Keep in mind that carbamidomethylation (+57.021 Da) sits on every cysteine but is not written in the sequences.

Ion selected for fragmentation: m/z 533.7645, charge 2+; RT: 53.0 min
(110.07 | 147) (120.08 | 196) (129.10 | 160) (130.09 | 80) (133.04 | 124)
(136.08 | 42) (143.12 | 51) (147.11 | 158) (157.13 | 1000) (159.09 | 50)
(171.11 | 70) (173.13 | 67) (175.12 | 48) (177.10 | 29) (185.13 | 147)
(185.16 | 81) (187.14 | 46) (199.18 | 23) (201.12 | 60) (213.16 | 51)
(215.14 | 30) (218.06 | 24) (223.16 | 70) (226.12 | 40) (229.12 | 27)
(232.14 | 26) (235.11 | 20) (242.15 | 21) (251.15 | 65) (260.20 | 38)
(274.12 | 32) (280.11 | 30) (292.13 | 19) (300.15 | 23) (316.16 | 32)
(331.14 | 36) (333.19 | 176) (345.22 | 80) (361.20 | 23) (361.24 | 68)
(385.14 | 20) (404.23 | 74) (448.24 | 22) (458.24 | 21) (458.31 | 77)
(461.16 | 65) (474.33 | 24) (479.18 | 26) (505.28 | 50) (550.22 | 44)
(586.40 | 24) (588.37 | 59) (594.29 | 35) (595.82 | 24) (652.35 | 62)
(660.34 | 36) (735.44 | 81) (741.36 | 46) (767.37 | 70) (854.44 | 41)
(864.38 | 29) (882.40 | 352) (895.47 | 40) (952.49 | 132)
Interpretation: AIDDFTAWK
ID confidence: firm, 99%
Chemical formula: C50H71N11O15
Calculated mass: 1065.5131 Da
Intensity explained: 55%
Cleavages seen: 7 of 8
Precursor neutral mass: 1065.514 Da
Ion assignments: 157.13: a2; 882.40: y7; 120.08: imm. F; 333.19: y2; 129.10: y1-H2O; 147.11: y1; 185.13: b2; 130.09: y1-NH3; 404.23: y3; 767.37: y6; 652.35: y5; 201.12: internal ID-CO; 505.28: y4; 159.09: imm. W; 316.16: y2-NH3; 229.12: internal ID; 479.18: internal DDFT; 300.15: b3

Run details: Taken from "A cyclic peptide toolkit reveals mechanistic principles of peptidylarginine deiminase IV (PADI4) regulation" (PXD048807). The sample was obtained from Mus musculus. Proteins were digested with trypsin. The fragmentation method was HCD, and the measurements were made on Q Exactive.